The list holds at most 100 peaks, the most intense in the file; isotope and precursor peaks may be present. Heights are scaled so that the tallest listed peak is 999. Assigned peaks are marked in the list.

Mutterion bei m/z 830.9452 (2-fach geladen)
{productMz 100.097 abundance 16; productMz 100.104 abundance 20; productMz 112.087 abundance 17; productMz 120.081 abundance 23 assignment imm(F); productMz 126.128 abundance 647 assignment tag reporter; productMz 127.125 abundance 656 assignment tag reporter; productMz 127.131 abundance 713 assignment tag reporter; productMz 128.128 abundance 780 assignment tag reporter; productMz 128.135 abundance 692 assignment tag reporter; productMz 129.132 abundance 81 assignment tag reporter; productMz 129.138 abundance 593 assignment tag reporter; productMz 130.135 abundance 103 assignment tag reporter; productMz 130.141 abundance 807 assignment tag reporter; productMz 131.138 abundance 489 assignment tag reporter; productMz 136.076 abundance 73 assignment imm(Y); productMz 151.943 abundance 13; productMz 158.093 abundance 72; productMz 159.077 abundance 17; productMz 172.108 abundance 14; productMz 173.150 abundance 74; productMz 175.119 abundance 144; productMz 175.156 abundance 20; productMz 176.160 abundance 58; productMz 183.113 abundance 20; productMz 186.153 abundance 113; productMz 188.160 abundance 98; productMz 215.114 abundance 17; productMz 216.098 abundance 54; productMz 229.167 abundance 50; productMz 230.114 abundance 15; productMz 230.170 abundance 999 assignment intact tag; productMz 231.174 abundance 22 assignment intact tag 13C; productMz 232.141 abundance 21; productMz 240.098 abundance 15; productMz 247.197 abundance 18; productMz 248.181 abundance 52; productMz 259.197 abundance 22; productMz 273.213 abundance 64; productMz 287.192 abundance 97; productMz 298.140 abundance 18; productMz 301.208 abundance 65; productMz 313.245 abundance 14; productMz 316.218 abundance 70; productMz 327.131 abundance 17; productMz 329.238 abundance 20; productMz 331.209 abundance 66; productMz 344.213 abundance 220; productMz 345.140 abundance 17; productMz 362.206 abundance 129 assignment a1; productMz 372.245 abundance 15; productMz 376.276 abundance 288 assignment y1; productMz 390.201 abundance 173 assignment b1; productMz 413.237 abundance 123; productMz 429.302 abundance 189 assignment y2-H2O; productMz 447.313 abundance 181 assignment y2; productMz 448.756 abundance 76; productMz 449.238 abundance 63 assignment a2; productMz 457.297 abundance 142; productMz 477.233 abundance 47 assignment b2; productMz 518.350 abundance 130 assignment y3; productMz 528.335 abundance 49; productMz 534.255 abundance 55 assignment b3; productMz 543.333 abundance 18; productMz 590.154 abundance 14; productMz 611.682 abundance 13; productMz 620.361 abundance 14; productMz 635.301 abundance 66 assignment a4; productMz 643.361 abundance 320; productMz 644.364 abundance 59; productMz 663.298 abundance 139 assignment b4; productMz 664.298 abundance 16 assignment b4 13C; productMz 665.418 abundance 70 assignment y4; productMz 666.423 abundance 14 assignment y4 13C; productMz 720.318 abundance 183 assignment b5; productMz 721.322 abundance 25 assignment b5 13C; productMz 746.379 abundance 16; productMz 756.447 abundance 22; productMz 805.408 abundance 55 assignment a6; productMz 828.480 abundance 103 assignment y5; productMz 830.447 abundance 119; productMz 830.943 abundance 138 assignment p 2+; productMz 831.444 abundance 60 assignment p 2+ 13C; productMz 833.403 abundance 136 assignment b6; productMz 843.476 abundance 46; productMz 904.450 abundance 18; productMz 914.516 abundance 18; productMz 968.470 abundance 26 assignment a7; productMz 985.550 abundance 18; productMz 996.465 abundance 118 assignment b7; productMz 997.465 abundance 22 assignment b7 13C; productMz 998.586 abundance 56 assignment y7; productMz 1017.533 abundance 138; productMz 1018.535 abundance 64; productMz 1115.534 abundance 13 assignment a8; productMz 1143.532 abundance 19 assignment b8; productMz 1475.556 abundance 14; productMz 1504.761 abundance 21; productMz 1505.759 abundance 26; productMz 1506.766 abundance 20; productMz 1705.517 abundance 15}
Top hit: [TMT6plex]-C[Carbamidomethyl]SGEGIYFAAK[TMT6plex]
Certainty: high
Alternative assignments: n/a
PTMs: a TMT 6/10/11-plex tag on the N-terminus, carbamidomethylation on C1 and a TMT 6/10/11-plex tag on K11
Chemical formula: C69[13C]8H119N15[15N]2O21S
Monoisotopic mass: 1659.8696 Da
Precursor mass error: +3.7 ppm
Bonds covered: 10 of 10
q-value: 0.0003
From protein: Geranylgeranyl diphosphate reductase, chloroplastic (EMIHUDRAFT_432259, R1C779)
Position in protein: 320-330
Measured neutral mass: 1659.876 Da
Stretches of unproven order: none

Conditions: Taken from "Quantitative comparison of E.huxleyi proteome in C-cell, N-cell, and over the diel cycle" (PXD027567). The sample was prepared from Emiliania huxleyi. The protease here was trypsin. The instrument was Q Exactive HF, and the fragmentation method was HCD.